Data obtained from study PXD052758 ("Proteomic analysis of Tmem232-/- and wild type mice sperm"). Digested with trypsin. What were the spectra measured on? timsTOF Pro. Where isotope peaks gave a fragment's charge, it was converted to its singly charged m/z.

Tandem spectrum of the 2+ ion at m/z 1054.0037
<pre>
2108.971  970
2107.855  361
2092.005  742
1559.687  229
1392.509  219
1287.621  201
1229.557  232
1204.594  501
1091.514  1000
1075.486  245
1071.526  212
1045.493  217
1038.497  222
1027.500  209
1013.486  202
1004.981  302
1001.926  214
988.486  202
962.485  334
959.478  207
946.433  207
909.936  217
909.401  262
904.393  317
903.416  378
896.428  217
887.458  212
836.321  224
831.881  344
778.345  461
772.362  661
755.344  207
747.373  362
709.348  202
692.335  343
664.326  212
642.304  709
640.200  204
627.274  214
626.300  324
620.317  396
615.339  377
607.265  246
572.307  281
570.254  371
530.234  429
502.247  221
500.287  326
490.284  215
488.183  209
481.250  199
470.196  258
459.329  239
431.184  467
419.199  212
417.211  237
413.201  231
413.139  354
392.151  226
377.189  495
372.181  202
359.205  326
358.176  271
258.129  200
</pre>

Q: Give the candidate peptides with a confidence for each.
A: LC(cam)QQLEMLENTQEIMAR, 99%

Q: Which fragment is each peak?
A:
| m/z | ion |
|---|---|
| 377.189 | y3 |
| 490.284 | y4 |
| 530.234 | b4 |
| 626.300 | b5-NH3 |
| 747.373 | y6 |
| 755.344 | b6-NH3 |
| 772.362 | b6 |
| 903.416 | b7 |
| 962.485 | y8 |
| 1045.493 | prec-NH3++ |
| 1091.514 | y9 |
| 1204.594 | y10 |